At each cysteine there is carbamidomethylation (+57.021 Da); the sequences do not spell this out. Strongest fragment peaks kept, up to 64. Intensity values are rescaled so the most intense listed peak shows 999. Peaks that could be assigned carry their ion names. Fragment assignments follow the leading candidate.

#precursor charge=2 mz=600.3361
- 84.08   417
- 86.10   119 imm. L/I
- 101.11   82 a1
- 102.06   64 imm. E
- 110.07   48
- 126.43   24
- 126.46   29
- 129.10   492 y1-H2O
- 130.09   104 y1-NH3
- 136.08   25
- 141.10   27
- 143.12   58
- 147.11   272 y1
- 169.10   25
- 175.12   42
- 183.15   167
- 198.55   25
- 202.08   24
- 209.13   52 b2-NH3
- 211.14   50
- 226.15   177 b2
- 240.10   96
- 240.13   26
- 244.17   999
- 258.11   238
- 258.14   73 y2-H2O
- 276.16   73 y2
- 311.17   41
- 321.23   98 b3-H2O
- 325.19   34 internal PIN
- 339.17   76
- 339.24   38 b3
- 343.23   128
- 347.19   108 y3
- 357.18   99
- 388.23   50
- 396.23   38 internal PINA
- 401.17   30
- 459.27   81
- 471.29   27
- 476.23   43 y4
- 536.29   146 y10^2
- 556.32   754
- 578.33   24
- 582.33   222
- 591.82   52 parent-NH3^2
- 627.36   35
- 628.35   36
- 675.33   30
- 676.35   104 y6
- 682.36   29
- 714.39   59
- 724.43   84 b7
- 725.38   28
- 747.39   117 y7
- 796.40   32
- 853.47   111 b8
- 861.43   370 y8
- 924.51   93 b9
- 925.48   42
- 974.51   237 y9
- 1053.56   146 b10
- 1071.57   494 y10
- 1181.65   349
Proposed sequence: KPINASLEAEK
How sure: confident
Other candidates: none
Modified residues: none
Precursor mass error: +1.6 ppm
Protein's organism: Sordaria macrospora
Precursor neutral mass: 1198.658 Da
Apparently also in the isolation window: GLTTHATGGSNSSAPAGGVR, charge 3, m/z 599.97; its peaks: y1 175.12, y4 388.23, y5 459.27, y6 556.32, y8 714.39, b9 796.40

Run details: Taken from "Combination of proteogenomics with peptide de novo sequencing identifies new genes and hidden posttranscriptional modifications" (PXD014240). The sample analysed here came from Sordaria macrospora. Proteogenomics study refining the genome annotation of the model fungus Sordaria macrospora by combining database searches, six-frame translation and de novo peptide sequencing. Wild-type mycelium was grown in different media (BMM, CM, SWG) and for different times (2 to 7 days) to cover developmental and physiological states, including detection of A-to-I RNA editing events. The peptides result from digestion with trypsin.